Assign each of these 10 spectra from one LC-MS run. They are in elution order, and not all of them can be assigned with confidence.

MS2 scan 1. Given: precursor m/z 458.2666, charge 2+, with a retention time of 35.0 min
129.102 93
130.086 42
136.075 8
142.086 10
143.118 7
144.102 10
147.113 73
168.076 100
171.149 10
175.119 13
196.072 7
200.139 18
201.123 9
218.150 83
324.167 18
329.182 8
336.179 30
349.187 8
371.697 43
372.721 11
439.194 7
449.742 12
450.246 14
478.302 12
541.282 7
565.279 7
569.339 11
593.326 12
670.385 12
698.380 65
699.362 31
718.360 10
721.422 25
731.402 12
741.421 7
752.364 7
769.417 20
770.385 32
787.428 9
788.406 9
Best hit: KQAQEIAK (30%); else KAQQEAIK (25%); else KQAQEAIK (15%)
Fragment ions for the leading candidate: y1 at 147.113, y2 at 218.150, y7 at 787.428, b6 at 698.380, b7 at 769.417, y1-H2O at 129.102, y1-NH3 at 130.086, y2-H2O at 200.139, y2-NH3 at 201.123, a6 at 670.385, a7 at 741.421

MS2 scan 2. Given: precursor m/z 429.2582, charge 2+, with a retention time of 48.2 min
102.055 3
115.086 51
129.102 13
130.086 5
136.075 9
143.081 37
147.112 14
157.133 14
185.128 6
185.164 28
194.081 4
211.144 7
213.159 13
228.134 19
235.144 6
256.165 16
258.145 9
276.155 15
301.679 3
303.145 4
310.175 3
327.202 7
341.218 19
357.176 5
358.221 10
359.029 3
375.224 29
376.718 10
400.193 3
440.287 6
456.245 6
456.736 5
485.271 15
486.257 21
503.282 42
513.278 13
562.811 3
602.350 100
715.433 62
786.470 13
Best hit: AAIVQVEK (99%)
Modified residues: none
Chemical formula: C38H68N10O12
Theoretical neutral mass: 856.5018 Da
Share of listed intensity explained: 89%
Bond coverage: 7 of 7
Fragment ions: y1 at 147.112, y2 at 276.155, y3 at 375.224, y4 at 503.282, y5 at 602.350, y5++ at 301.679, y6 at 715.433, y6++ at 358.221, y7 at 786.470, b2 at 143.081, b3 at 256.165, y1-H2O at 129.102, y1-NH3 at 130.086, y2-H2O at 258.145, y4-H2O at 485.271, y4-NH3 at 486.257, a2 at 115.086, int. AI-CO at 157.133, int. AI at 185.128, int. IV-CO at 185.164, int. IV at 213.159, int. VQ at 228.134, int. VQV at 327.202, int. IVQ at 341.218, int. QVE at 357.176, int. IVQV at 440.287, int. VQVE at 456.245, immonium E at 102.055

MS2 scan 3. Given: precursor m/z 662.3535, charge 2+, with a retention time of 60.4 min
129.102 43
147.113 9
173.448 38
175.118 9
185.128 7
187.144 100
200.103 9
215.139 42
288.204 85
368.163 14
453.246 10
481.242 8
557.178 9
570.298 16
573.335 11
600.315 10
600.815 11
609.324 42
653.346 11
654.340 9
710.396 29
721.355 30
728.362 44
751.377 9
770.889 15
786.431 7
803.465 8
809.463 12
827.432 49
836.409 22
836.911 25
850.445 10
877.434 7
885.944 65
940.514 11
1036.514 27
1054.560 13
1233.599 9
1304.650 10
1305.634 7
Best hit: LASNEVHVADIR (99%)
Modified residues: none
Chemical formula: C56H94N18O19
Theoretical neutral mass: 1322.6943 Da
Share of listed intensity explained: 25%
Bond coverage: 7 of 11
Fragment ions: y1 at 175.118, y2 at 288.204, y5 at 573.335, y6 at 710.396, y7 at 809.463, y10++ at 570.298, b2 at 185.128, b7 at 751.377, b8 at 850.445, b10 at 1036.514, precursor-H2O++ at 653.346

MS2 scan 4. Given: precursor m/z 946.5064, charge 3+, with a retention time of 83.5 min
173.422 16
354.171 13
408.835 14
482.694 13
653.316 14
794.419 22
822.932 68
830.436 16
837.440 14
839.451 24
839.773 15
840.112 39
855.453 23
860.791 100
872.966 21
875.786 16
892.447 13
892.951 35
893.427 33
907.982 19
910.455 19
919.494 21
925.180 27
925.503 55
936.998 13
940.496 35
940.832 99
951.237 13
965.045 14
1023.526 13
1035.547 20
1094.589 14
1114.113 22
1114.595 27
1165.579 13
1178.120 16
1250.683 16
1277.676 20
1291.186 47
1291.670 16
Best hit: EKPQQAEVIAVGPGGVIEGKEVTM(ox)QVK (90%)
Modified residues: oxidation on M24
Chemical formula: C123H209N33O41S
Theoretical neutral mass: 2836.5004 Da
Share of listed intensity explained: 49%
Bond coverage: 10 of 26
Protein's organism: [Clostridium] asparagiforme
Fragment ions: y9 at 1035.547, y11 at 1277.676, y15++ at 794.419, y16++ at 822.932, y18++ at 907.982, y22++ at 1114.113, y23++ at 1178.120, y25+++ at 860.791, b8 at 910.455, b10 at 1094.589, b12 at 1250.683, b8-H2O at 892.447, b8-NH3 at 893.427, precursor-H2O+++ at 940.496, precursor-NH3+++ at 940.832

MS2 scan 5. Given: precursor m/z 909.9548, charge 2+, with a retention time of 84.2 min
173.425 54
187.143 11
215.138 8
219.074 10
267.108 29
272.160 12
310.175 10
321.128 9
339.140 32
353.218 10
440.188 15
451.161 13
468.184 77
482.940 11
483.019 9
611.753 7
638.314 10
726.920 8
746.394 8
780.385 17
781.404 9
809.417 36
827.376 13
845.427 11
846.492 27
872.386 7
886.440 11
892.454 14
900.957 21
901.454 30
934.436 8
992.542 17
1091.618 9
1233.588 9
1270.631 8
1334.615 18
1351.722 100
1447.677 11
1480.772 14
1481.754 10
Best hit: NSHEPYVVIAAGDGVYK (99%)
Modified residues: none
Chemical formula: C82H123N21O26
Theoretical neutral mass: 1817.8948 Da
Share of listed intensity explained: 61%
Bond coverage: 8 of 16
Fragment ions: y2 at 310.175, y6 at 638.314, y8 at 780.385, y10 at 992.542, y11 at 1091.618, y13 at 1351.722, y14 at 1480.772, y15++ at 809.417, b3 at 339.140, b4 at 468.184, b7 at 827.376, b3-H2O at 321.128, b4-NH3 at 451.161, a4 at 440.188, precursor-H2O++ at 900.957, precursor-NH3++ at 901.454, int. HE at 267.108

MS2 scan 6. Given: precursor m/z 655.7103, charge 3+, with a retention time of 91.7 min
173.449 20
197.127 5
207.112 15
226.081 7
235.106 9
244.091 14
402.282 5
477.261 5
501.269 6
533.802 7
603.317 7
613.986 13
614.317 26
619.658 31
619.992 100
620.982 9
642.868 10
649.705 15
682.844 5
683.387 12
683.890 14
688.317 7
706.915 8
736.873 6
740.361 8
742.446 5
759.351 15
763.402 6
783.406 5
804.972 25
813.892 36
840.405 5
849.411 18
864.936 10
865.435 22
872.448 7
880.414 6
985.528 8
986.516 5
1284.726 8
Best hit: ENLPVKPFVLPRDEAIK (90%)
Modified residues: none
Chemical formula: C91H149N23O25
Theoretical neutral mass: 1964.1095 Da
Share of listed intensity explained: 16%
Bond coverage: 4 of 16
Fragment ions: y11 at 1284.726, y11++ at 642.868, y12++ at 706.915, y14++ at 804.972, b2 at 244.091, b2-H2O at 226.081, precursor-H2O+++ at 649.705

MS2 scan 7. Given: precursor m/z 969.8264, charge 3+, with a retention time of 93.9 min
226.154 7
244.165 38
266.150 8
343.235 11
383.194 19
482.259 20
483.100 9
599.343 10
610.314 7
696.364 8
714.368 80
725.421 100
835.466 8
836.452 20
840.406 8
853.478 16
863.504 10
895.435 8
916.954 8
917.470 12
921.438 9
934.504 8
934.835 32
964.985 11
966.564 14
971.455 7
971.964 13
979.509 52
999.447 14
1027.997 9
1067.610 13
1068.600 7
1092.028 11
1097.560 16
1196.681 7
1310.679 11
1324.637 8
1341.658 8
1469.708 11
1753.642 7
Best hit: KVEELDPPAPTYQEDQTLQPGVEVPK (90%)
Modified residues: none
Chemical formula: C129H203N31O45
Theoretical neutral mass: 2906.4549 Da
Share of listed intensity explained: 73%
Bond coverage: 9 of 25
Protein's organism: Enterocloster hominis
Fragment ions: y2 at 244.165, y3 at 343.235, y7 at 725.421, y8 at 853.478, y9 at 966.564, y10 at 1067.610, y17++ at 964.985, y20++ at 1097.560, b5 at 599.343, b6 at 714.368, b9 at 979.509, b17++ at 971.455, b18++ at 1027.997, b19++ at 1092.028, y2-H2O at 226.154, y8-H2O at 835.466, y8-NH3 at 836.452, b6-H2O at 696.364, int. PPA at 266.150, int. PGVE at 383.194, int. PGVEV at 482.259, b17++ isotope at 971.964

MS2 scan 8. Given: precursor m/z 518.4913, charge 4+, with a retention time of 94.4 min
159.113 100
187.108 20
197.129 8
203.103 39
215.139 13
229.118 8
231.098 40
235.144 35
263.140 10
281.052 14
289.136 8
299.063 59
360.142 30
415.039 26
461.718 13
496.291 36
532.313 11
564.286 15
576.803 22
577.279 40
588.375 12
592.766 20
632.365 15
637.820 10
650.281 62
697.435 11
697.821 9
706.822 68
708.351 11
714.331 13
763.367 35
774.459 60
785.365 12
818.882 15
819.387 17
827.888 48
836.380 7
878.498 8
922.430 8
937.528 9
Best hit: SVTEEILDFDHAHPTC[+58.0055]AK (90%)
Protein's organism: Enterocloster hominis
Fragment ions: y5++ at 289.136, y6 at 714.331, y7 at 785.365, y8 at 922.430, y8++ at 461.718, y10++ at 592.766, y11++ at 650.281, y12++ at 706.822, y13++ at 763.367, y14++ at 827.888, b2 at 187.108, y12-H2O++ at 697.821, y14-H2O++ at 818.882, a2 at 159.113, int. TE-CO at 203.103, int. LD at 229.118, int. TE at 231.098, int. TEE at 360.142, y14-H2O++ isotope at 819.387

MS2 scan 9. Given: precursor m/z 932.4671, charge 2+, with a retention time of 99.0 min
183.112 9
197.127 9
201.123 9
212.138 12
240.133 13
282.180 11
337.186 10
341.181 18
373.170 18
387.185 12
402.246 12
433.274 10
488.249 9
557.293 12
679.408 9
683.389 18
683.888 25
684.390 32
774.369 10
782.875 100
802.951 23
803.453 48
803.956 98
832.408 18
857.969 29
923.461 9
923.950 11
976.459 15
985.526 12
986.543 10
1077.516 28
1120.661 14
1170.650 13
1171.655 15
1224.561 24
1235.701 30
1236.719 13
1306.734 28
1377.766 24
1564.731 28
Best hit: VTVPDKFTGDVMGDLNR (90%)
Modified residues: none
Chemical formula: C80H130N22O27S
Theoretical neutral mass: 1862.9196 Da
Share of listed intensity explained: 39%
Bond coverage: 6 of 16
Fragment ions: y3 at 402.246, y9 at 976.459, y10 at 1077.516, y11 at 1224.561, y14 at 1564.731, y14++ at 782.875, y15++ at 832.408, b2 at 201.123, y14-NH3++ at 774.369, b2-H2O at 183.112, b3-H2O at 282.180, precursor-H2O++ at 923.461, precursor-NH3++ at 923.950, int. PDK at 341.181, int. TGDV at 373.170, int. PDKF at 488.249

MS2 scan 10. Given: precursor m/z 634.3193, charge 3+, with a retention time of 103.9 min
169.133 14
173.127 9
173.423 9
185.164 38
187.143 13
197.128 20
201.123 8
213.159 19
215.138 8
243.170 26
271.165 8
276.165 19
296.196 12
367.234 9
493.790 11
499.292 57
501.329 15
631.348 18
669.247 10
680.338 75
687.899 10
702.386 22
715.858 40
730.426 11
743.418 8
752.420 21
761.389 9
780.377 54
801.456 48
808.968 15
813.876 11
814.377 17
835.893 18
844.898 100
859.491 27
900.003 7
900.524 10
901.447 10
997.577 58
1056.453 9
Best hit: VLEEAPC[+58.0055]DVISADLRGR (90%)
Protein's organism: Enterocloster citroniae
Fragment ions: y4 at 501.329, y9++ at 493.790, y12++ at 680.338, y13++ at 715.858, y14++ at 780.377, y15++ at 844.898, y16++ at 901.447, b2 at 213.159, y15-H2O++ at 835.893, a2 at 185.164, int. IS-CO at 173.127, int. IS at 201.123

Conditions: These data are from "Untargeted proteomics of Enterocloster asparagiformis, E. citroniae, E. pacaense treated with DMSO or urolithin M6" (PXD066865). Study of urolithin metabolism by gut Enterocloster species. Cultures of E. asparagiformis, E. citroniae and E. pacaense were treated with urolithin M6 or DMSO vehicle, and untargeted proteomics was used to find proteins induced by the urolithin, leading to a 10-hydroxy urolithin dehydroxylase operon (uxd). Protease: trypsin. These spectra were measured on Orbitrap Fusion.